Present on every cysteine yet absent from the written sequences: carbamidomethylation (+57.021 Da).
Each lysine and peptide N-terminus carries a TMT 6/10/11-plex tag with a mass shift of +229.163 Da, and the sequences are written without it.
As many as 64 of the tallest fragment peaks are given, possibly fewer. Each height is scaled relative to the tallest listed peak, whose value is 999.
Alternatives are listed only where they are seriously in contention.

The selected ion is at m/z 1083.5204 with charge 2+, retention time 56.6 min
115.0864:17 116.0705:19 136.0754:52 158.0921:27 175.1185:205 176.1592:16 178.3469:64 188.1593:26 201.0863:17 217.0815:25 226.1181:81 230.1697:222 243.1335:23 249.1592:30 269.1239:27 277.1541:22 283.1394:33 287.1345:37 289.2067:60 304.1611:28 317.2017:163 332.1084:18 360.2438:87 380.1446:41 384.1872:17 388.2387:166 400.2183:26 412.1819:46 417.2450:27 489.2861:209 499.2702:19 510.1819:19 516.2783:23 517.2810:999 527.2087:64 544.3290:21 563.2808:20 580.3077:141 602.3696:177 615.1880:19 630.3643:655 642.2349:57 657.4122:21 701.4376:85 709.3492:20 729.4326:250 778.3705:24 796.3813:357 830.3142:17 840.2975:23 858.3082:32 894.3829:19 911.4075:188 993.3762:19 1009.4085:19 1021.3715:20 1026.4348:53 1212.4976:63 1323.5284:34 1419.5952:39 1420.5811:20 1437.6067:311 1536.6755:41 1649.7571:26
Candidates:
1. SAELVPQGEDDSEYLER | 99%
Monoisotopic mass: 2165.0327 Da | Error: -3.0 ppm | Cleavages seen: 14 of 16 | Protein match: Endonuclease 8-like 2 (NEIL2, Q969S2) | Residues whose order the peaks leave open: P6-Q7, G8-E9
Assignments:
- 175.1185: y1
- 304.1611: y2
- 417.2450: y3
- 580.3077: y4
- 709.3492: y5
- 796.3813: y6
- 911.4075: y7
- 1026.4348: y8
- 1212.4976: y10
- 1437.6067: y12
- 1536.6755: y13
- 1649.7571: y14
- 317.2017: b1
- 388.2387: b2
- 517.2810: b3
- 630.3643: b4
- 729.4326: b5
- 158.0921: y1-NH3
- 287.1345: y2-NH3
- 400.2183: y3-NH3
- 563.2808: y4-NH3
- 778.3705: y6-H2O
- 894.3829: y7-NH3
- 1009.4085: y8-NH3
- 1323.5284: y11-NH3
- 1419.5952: y12-H2O
- 1420.5811: y12-NH3
- 499.2702: b3-H2O
- 289.2067: a1
- 360.2438: a2
- 489.2861: a3
- 602.3696: a4
- 701.4376: a5
- 201.0863: int(AE)
- 217.0815: int(SE)
- 226.1181: int(PQ)
- 243.1335: int(EL)
- 249.1592: int(YL-CO)
- 277.1541: int(YL)
- 283.1394: int(PQG)
- 332.1084: int(DSE)
- 380.1446: int(SEY)
- 412.1819: int(PQGE)
- 527.2087: int(PQGED)
- 642.2349: int(PQGEDD)
- 136.0754: imm Y
- 230.1697: cleaved tag

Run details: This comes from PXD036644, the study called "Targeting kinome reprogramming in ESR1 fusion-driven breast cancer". Species in the dataset: Homo sapiens and Mus musculus. The enzyme used for digestion was trypsin. Spectra were recorded on LTQ Orbitrap using HCD fragmentation.